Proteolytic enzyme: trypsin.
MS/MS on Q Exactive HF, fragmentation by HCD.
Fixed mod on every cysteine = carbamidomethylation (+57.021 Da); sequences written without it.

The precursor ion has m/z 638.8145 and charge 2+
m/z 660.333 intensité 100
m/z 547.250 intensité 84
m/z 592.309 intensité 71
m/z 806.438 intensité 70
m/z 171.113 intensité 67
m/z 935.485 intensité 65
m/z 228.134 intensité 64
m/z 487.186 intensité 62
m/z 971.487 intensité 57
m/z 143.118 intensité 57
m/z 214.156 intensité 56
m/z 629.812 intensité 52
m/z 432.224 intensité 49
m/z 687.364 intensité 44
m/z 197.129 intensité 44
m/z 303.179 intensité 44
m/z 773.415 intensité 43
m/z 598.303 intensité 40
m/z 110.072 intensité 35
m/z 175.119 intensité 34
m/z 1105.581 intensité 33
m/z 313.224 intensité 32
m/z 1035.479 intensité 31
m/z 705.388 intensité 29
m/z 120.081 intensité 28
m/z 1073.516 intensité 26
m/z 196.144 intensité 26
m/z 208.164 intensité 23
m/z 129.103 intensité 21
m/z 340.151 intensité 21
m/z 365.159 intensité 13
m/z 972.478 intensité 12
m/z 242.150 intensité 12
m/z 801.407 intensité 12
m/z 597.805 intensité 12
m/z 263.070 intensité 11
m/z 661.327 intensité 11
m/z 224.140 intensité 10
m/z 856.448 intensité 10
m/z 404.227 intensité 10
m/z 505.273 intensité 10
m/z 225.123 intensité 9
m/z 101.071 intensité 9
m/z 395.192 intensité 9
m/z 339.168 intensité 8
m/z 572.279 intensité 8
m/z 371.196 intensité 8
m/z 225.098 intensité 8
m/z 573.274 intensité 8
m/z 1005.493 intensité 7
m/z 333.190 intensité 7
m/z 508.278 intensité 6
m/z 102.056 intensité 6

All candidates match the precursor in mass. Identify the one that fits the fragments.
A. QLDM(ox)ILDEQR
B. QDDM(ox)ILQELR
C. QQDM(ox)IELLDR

It's A: QLDM(ox)ILDEQR. Matched b and y ions per candidate: 8 for A, 1 for B and 1 for C.

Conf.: almost certain
Interpreted peaks: a1 at 101.071; imm E at 102.056; y1 at 175.119; a2 at 214.156; b2-H2O at 224.140; b2-NH3 at 225.123; b2 at 242.150; y2 at 303.179; b3-H2O at 339.168; b3-NH3 at 340.151; y3 at 432.224; b4-NH3 at 487.186; y4 at 547.250; prec-H2O²⁺ at 629.812; y5 at 660.333; y6 at 773.415; y8-CH4SO at 971.487; y8 at 1035.479